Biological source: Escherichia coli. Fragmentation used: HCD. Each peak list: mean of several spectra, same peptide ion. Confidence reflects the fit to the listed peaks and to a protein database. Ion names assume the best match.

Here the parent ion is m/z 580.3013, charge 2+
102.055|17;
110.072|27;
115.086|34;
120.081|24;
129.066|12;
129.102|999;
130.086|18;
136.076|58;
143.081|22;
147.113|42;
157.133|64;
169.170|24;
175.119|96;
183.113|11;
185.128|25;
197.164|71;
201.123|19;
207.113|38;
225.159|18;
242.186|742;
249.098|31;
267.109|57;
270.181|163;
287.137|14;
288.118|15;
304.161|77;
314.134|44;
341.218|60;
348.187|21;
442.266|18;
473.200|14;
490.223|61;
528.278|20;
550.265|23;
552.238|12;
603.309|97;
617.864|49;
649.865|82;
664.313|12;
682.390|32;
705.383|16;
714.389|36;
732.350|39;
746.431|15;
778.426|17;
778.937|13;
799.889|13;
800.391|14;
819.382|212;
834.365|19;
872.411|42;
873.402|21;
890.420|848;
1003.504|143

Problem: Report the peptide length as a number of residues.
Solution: A total of 10 residues.

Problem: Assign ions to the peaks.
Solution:
immonium E	102.055
a1+	129.102
internal IA-CO	157.133
y1+	175.119
internal IA	185.128
a2+	242.186
b2+	270.181
y2-NH3+	287.137
internal ASE	288.118
y2+	304.161
b3+	341.218
y4-NH3+	473.200
y4+	490.223
y5+	603.309
y6+	732.350
y7+	819.382
y8-H2O+	872.411
y8-NH3+	873.402
y8+	890.420
y9+	1003.504

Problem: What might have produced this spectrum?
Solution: [Carbamidomethyl]-VIASELGEER
Confidence in the match: very high, 99%
Close rivals: nothing close

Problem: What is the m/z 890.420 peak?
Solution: The signal at m/z 890.420 is annotated y8+: the last 8 residues (ASELGEER), charge 1+.

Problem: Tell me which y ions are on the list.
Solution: y1, y2, y4, y5, y6, y7, y8 and y9.

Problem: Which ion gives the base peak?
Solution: m/z 129.102, ion a1+, the first residue (V), charge 1+, minus CO.